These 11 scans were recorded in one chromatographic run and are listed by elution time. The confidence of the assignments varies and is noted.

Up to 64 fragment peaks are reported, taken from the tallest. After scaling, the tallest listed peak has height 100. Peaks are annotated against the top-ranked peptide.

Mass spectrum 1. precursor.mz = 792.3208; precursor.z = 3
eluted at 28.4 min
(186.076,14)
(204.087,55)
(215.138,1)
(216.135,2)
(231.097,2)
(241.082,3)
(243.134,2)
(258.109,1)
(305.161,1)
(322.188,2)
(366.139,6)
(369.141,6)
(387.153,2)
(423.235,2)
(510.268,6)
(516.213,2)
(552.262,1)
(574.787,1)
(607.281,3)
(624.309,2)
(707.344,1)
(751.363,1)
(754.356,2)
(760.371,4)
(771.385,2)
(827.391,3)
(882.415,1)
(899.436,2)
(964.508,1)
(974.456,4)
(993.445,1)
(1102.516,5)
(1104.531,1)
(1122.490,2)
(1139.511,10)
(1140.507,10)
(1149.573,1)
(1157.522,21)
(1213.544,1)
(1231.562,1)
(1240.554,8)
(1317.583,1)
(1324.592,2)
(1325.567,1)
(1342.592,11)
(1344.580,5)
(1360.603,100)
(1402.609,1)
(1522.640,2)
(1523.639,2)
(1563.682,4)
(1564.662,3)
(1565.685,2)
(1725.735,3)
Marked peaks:
y10: 1213.544
y10++: 607.281
y11 +E: 1342.592
y11-H2O: 1324.592
y11-NH3: 1325.567
b2-H2O: 241.082
a2: 231.097
Suggested sequence: EEEEEEEEEQLNQTLAEMK, carrying a calcium ion in place of two protons (+37.947 Da) at an undetermined site, 40%

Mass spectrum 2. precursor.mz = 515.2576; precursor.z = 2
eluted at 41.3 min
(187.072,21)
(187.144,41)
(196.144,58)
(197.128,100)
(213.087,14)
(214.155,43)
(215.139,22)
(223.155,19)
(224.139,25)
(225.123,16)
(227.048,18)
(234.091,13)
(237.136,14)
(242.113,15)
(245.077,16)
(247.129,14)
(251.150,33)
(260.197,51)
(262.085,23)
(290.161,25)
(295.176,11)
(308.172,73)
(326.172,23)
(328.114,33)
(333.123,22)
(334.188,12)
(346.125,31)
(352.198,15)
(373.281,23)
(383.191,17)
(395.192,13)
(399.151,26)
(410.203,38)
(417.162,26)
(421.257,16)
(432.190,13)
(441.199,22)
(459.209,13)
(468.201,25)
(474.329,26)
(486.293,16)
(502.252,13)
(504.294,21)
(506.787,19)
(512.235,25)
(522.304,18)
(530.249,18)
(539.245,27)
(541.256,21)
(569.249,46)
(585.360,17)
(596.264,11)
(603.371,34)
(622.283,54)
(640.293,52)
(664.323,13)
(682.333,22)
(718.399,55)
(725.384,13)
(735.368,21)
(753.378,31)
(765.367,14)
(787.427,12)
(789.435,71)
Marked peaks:
y2 +LD: 247.129
b2 +TC(+57.02): 262.085
b3 +A: 333.123
b4 +V: 432.190
b5 +H: 569.249
b6 +I: 682.333
b6-H2O: 664.323
b7-H2O: 765.367
b7-H2O++: 383.191
a2: 234.091
a5: 541.256
Suggested sequence: TC(+57.02)AVHITLD, 75%

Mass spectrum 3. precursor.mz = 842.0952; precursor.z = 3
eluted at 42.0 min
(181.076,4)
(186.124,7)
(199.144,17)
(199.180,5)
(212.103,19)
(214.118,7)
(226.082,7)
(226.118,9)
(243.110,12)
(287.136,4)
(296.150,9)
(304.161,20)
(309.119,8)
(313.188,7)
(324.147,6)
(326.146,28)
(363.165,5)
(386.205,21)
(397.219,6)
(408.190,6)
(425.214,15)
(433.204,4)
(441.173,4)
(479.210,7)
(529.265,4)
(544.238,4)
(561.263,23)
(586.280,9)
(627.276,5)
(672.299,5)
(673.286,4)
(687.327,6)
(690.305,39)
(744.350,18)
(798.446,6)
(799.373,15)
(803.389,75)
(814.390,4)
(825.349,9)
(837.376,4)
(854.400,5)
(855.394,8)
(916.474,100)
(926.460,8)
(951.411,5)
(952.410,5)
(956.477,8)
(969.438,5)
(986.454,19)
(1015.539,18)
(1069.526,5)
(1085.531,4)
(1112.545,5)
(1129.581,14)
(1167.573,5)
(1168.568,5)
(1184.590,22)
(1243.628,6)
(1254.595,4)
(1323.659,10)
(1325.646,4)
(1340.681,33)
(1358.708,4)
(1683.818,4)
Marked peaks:
y2 +ER: 304.161
y3 +E: 433.204
y4 +Q: 561.263
y5 +E: 690.305
y6 +I: 803.389
y7 +I: 916.474
y8 +V: 1015.539
y9 +N: 1129.581
y10 +N: 1243.628
y11 +P: 1340.681
y14 +DLD: 1683.818
b2 +VV: 199.144
b3 +N: 313.188
b9: 956.477
b11 +LD: 1184.590
y2-NH3: 287.136
y4-NH3: 544.238
y5-H2O: 672.299
y11-NH3: 1323.659
y15-NH3++: 926.460
b11-NH3: 1167.573
int VN-CO: 186.124
int PN: 212.103
int VN: 214.118
int NQ: 243.110
int PNN: 326.146
int PNNV: 425.214
int DPNN: 441.173
int K(+57.02)DLD: 529.265
b11-NH3 13C: 1168.568
Suggested sequence: VVNQGTGK(+57.02)DLDPNNVIIEQEER, 65%

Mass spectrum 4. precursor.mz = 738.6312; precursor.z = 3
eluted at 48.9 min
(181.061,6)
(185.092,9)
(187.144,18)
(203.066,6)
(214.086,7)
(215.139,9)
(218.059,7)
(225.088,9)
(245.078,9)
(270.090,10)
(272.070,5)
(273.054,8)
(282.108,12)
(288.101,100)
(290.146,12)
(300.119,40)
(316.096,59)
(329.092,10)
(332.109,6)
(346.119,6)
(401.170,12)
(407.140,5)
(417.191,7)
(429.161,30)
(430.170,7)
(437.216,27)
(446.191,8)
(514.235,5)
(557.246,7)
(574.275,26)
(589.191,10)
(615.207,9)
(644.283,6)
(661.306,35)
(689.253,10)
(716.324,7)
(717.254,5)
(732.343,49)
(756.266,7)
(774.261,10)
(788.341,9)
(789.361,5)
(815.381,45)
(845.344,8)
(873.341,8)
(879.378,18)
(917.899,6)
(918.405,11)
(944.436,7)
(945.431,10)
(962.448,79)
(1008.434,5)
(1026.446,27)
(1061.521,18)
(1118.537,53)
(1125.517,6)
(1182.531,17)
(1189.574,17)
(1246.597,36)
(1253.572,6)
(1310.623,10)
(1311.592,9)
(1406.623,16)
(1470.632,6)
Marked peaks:
y2 +DR: 290.146
y3 +F: 437.216
y4 +H: 574.275
y5 +S: 661.306
y6 +A: 732.343
y7 +M(+15.99): 879.378
y8 +F: 1026.446
y9 +V: 1125.517
y10 +G: 1182.531
y11 +A: 1253.572
y13 +C(+57.02)G: 1470.632
b2 +(+26.02)-EC(+57.02): 316.096
b5 +PSD: 615.207
y4-NH3: 557.246
y5-NH3: 644.283
y7-CH4SO: 815.381
y8-CH4SO: 962.448
y8-H2O: 1008.434
y9-CH4SO: 1061.521
y10-CH4SO: 1118.537
y11-CH4SO: 1189.574
y12-CH4SO: 1246.597
y13-CH4SO: 1406.623
a2: 288.101
int PSD-H2O: 282.108
int PSD: 300.119
int SDE: 332.109
int C(+57.02)GAG: 346.119
int PSDE: 429.161
int PSDEC(+57.02): 589.191
Suggested sequence: (+26.02)-EC(+57.02)PSDEC(+57.02)GAGVFM(+15.99)ASHFDR, 85%
Explained intensity: 74% | Cleavages seen: 13 of 18

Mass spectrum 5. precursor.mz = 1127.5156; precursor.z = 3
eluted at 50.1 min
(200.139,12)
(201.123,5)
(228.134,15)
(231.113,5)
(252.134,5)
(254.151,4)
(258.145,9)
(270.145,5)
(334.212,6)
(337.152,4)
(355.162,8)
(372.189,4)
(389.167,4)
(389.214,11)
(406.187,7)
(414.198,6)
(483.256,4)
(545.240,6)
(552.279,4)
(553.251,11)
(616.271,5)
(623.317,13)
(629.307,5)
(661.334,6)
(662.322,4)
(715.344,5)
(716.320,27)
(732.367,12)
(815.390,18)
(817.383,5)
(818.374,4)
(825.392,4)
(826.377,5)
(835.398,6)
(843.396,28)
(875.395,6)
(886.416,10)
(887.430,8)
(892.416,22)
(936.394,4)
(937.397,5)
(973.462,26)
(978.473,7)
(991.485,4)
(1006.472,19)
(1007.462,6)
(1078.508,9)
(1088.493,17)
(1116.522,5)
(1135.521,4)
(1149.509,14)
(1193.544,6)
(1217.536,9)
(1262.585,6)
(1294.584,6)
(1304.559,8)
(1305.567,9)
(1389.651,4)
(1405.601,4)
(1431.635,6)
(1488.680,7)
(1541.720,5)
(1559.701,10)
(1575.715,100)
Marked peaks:
y3 +C(+57.02)AR: 406.187
y4 +F: 553.251
y5 +Y: 716.320
y6 +V: 815.390
y7 +A: 886.416
y8 +S: 973.462
y9 +D: 1088.493
y10 +E: 1217.536
y11 +S: 1304.559
y12 +T: 1405.601
b16++: 843.396
y3-NH3: 389.167
y20-NH3++: 1149.509
b19-NH3++: 978.473
int SAV: 258.145
y11 13C: 1305.567
Suggested sequence: ATLTADKSSSTAYM(+15.99)QLSSLTSEDSAVYFC(+57.02)AR as its M+3 isotope, 55%; alternatively ATLTADKSSSTAYM(+15.99)Q(+0.98)LSSLTSEDSAVYFC(+57.02)AR as its M+2 isotope, 30%
Either deamidation, or the instrument picked a heavier isotope.

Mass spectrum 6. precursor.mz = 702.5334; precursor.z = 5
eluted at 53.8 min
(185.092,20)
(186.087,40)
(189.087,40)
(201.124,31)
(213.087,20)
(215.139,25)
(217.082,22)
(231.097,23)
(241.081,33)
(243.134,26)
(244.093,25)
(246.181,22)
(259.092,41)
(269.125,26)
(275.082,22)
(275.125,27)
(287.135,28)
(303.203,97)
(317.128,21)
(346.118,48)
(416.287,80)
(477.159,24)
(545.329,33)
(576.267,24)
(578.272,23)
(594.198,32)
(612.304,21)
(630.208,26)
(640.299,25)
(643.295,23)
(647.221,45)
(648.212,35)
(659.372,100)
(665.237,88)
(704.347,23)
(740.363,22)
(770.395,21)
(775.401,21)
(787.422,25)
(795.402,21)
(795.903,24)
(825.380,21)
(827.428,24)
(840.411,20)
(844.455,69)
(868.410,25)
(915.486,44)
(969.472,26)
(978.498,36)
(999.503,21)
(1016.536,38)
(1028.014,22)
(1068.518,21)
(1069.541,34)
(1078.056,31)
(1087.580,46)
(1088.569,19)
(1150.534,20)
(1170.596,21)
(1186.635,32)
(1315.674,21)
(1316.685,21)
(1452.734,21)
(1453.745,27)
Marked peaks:
y2 +VK: 246.181
y3 +G: 303.203
y4 +I: 416.287
y5 +E: 545.329
y6 +N: 659.372
y7 +Q: 787.422
y8 +G: 844.455
y9 +A: 915.486
y10 +T: 1016.536
y11 +A: 1087.580
y12 +V: 1186.635
y13 +E: 1315.674
y14 +H: 1452.734
y15++ +H: 795.402
b2 +TS: 189.087
b5 +MC(+57.02)N: 594.198
b6 +A: 665.237
y7-NH3: 770.395
y8-NH3: 827.428
y10-NH3: 999.503
y18-NH3++: 969.472
b6-H2O: 647.221
b6-NH3: 648.212
int NA: 186.087
int IE-CO: 215.139
int IE: 243.134
int NE: 244.093
int C(+57.02)N: 275.082
int HH: 275.125
int NAM: 317.128
int C(+57.02)NA: 346.118
int MC(+57.02)NA: 477.159
y15++ 13C: 795.903
y13 13C: 1316.685
y14 13C: 1453.745
Suggested sequence: TSMC(+57.02)NAMEDMGLVIEVHHHEVATAGQNEIGVK as its M+1 isotope, 99%
Explained intensity: 64% | Cleavages seen: 17 of 31

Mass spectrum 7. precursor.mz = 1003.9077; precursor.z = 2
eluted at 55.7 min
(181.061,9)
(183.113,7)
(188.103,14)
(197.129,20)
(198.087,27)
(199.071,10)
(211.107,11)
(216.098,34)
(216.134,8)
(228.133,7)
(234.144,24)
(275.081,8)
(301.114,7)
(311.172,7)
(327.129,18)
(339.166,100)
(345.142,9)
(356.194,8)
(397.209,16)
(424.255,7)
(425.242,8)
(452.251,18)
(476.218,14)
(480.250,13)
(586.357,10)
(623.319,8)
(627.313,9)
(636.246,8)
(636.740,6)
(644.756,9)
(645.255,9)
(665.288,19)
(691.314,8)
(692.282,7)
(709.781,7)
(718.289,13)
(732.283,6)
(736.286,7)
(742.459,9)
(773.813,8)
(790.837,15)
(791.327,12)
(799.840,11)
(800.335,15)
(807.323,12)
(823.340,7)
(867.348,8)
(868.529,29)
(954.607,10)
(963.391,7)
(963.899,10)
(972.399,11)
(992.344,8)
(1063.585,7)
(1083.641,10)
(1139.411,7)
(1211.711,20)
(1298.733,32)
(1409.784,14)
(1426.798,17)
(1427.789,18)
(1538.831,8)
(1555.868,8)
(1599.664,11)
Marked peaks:
y2 +SK: 234.144
y3 +Y: 397.209
y5 +FM(+15.99): 691.314
b2 +NT: 216.098
b6: 692.282
b7 +D: 807.323
y2-H2O: 216.134
y5-CH4SO: 627.313
b2-H2O: 198.087
b2-NH3: 199.071
b9-NH3: 992.344
a2: 188.103
Suggested sequence: NTEPVLDSDGSYFM(+15.99)YSK with a calcium ion in place of two protons (+37.947 Da); the site is not settled, 40%

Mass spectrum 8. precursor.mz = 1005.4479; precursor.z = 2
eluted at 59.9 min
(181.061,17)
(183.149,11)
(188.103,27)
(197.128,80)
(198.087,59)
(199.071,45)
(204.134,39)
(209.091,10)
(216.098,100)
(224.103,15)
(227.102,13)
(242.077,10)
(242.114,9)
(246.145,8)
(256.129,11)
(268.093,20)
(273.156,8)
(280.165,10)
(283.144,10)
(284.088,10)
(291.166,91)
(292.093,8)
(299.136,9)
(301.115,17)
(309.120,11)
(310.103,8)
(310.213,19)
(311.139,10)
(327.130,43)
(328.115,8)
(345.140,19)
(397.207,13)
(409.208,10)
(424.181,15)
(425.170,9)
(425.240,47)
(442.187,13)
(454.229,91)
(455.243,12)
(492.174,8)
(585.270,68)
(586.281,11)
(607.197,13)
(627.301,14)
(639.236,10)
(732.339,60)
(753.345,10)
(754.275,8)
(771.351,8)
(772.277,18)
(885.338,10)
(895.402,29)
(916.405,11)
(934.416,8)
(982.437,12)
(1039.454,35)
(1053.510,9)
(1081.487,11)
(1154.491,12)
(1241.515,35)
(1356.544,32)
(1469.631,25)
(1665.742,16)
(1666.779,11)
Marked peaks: no assignments
Suggested sequence: none found

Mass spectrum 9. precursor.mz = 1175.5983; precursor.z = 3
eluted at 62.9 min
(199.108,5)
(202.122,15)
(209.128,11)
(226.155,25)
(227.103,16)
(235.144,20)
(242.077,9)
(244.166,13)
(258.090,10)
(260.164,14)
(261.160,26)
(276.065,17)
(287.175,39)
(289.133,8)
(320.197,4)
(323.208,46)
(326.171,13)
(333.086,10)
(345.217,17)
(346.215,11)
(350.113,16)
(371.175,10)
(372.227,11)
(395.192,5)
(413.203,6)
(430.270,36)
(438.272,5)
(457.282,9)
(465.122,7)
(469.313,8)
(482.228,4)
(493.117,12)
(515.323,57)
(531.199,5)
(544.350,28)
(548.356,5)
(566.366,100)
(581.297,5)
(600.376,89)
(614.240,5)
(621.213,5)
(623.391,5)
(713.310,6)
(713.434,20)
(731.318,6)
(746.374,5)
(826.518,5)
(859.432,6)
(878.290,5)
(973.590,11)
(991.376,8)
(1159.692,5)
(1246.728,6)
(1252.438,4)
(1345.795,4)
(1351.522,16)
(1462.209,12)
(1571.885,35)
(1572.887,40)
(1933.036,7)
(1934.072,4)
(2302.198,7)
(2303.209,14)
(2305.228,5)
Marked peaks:
y2 +PK: 244.166
y4 +PK: 469.313
y5 +P: 566.366
y6 +F: 713.434
y7 +L: 826.518
y8 +F: 973.590
y10 +SV: 1159.692
y2-H2O: 226.155
Suggested sequence: TVERKC(+57.02)C(+57.02)VEC(+57.02)PPC(+57.02)PAPPVAGPSVFLFPPKPK as its M+3 isotope, 60%

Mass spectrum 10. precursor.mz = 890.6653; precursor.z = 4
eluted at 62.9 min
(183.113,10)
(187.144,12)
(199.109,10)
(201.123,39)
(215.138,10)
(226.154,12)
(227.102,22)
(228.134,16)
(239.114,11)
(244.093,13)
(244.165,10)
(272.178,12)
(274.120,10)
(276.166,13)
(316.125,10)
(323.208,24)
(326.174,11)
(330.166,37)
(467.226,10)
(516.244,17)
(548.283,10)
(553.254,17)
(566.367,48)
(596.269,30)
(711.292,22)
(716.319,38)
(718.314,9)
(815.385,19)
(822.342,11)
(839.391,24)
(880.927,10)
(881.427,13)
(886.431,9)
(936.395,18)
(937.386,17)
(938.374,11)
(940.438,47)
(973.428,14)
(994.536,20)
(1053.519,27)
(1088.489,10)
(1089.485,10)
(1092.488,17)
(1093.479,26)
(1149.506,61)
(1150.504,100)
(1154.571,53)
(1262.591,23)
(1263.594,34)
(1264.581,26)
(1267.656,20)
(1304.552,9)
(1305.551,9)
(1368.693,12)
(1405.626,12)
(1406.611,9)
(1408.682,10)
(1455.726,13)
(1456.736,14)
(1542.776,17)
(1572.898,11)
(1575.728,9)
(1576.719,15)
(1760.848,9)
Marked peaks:
y4: 553.254
y5 +Y: 716.319
y6 +V: 815.385
y7 +A: 886.431
y9 +DS: 1088.489
y11 +SE: 1304.552
y12 +T: 1405.626
y20++: 1149.506
y9 13C: 1089.485
y11 13C: 1305.551
Suggested sequence: GKATLTAEKSSSTAYM(+15.99)Q(-17.03)LSSLTSEDSAVYFC(+57.02)AR, 25%

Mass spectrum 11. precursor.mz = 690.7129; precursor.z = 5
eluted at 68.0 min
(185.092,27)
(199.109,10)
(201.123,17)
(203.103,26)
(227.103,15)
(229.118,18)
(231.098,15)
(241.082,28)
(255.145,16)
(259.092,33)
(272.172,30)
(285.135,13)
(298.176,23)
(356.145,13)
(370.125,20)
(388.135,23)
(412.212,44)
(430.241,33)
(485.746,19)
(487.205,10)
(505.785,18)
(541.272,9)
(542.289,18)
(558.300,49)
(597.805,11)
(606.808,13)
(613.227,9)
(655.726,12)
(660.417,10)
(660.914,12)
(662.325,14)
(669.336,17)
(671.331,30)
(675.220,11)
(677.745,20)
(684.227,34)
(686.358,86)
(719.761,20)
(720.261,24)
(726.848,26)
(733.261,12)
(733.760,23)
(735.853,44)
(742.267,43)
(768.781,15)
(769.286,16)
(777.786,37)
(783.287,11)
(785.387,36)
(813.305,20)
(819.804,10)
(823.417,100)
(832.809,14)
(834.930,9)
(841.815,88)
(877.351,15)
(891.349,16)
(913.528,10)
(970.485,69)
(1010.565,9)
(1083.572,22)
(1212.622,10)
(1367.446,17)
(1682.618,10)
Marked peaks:
y2 +PR: 272.172
y4 +GT: 430.241
y5 +Q: 558.300
y6 +Q: 686.358
y7 +H: 823.417
y7++: 412.212
y8 +F: 970.485
y8++: 485.746
y9 +L: 1083.572
y10 +E: 1212.622
y10++: 606.808
y12++ +EE: 735.853
y13++ +V: 785.387
b2 +TT: 203.103
b6: 671.331
b15: 1682.618
y2-NH3: 255.145
y5-NH3: 541.272
y6-NH3: 669.336
y10-H2O++: 597.805
y11-H2O++: 662.325
y12-H2O++: 726.848
b2-H2O: 185.092
b3-H2O: 298.176
int TP: 199.109
int VE-CO: 201.123
int PE: 227.103
int VE: 229.118
int EE-CO: 231.098
int EE-H2O: 241.082
int EE: 259.092
int FH: 285.135
int PEE: 356.145
int EEE-H2O: 370.125
int EEE: 388.135
int VEEE: 487.205
Suggested sequence: TTIPEEEEEEEEAAGVVVEEELFHQQGTPR, carrying a calcium ion in place of two protons (+37.947 Da) at an undetermined site, 90%

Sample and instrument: Enzymatic digestion was performed using trypsin. Peptides were fragmented with HCD and the spectra were recorded on Q Exactive.